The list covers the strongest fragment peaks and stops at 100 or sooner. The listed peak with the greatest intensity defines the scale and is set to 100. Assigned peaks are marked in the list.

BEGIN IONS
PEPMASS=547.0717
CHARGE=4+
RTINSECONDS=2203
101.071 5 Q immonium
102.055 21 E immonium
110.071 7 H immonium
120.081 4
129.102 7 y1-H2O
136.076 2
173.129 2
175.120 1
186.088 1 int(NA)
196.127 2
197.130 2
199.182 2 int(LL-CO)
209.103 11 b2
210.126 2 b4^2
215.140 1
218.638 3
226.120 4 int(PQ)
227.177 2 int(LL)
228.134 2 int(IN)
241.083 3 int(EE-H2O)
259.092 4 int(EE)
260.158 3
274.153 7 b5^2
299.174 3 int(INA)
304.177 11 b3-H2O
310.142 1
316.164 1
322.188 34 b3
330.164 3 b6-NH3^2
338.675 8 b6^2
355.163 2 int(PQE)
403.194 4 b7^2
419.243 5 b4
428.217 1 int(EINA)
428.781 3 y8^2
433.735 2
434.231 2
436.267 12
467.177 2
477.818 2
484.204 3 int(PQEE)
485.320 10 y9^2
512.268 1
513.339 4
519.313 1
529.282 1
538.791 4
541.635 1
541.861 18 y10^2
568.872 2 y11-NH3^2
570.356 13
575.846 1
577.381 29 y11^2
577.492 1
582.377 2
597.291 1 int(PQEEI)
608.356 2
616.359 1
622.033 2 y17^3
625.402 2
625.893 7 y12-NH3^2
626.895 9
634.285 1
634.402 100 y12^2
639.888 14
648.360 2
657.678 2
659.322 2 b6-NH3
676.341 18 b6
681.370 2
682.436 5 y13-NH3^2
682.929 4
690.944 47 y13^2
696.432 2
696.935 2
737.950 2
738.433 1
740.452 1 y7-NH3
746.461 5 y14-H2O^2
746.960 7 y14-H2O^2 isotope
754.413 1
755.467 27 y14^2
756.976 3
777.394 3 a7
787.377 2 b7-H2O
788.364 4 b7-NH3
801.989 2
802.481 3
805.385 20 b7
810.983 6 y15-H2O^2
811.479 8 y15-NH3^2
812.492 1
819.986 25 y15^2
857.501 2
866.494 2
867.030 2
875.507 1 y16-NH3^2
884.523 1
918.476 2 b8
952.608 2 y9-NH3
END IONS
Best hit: HALPQEEINALLVRLGRAGK
How sure: very strong, 99%
PTMs: none
Chemical formula: C96H165N31O27
Intensity explained: 79%
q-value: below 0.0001
Protein: uroporphyrinogen-III C-methyltransferase (Amuc_0896, B2UQJ4)
Residues: 63-82
Precursor neutral mass: 2184.258 Da

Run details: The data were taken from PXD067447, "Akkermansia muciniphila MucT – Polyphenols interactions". The biological material was derived from Akkermansia muciniphila ATCC BAA-835. The peptides result from digestion with trypsin. The mass spectrometer used was Orbitrap Exploris 480, with HCD as the fragmentation method.